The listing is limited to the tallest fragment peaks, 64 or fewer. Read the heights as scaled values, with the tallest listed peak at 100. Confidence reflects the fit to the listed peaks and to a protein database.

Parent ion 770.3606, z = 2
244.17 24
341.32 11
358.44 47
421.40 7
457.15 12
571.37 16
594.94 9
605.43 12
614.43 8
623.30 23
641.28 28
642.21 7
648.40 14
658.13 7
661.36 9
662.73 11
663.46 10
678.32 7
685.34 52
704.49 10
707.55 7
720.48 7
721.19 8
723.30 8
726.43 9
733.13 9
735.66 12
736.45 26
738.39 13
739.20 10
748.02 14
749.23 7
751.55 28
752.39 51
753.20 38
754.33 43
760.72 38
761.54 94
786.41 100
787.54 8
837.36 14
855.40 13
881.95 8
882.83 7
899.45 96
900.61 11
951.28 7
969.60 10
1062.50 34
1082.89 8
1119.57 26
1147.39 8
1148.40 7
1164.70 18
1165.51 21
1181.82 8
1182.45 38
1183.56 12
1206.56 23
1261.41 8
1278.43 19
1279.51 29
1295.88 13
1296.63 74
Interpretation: MSDSGYLTNNVNPK, probability 99%
Error: +2.0 ppm
Share of listed intensity explained: 60%
Bonds covered: 11 of 13
Residues the ladder does not order: M1-S2, P13-K14
Annotated peaks:
ion	m/z
y2	244.17
y4	457.15
y5	571.37
y6	685.34
y7	786.41
y8	899.45
y9	1062.50
y10	1119.57
y11	1206.56
y12^2+	661.36
b6	641.28
b7	754.33
b8	855.40
b11	1182.45
b12	1296.63
y11-18^2+	594.94
b6-18	623.30
b8-18	837.36
b9-18	951.28
b11-17	1165.51
b12-17	1279.51
precursor-18^2+	761.54
b6 isotope	642.21
y7 isotope	787.54
y8 isotope	900.61
b11 isotope	1183.56

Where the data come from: Organisms in this study: Bathymodiolus thermophilus and Bathymodiolus azoricus. The proteins were cleaved with trypsin. Fragment tolerance: 0.5 m/z.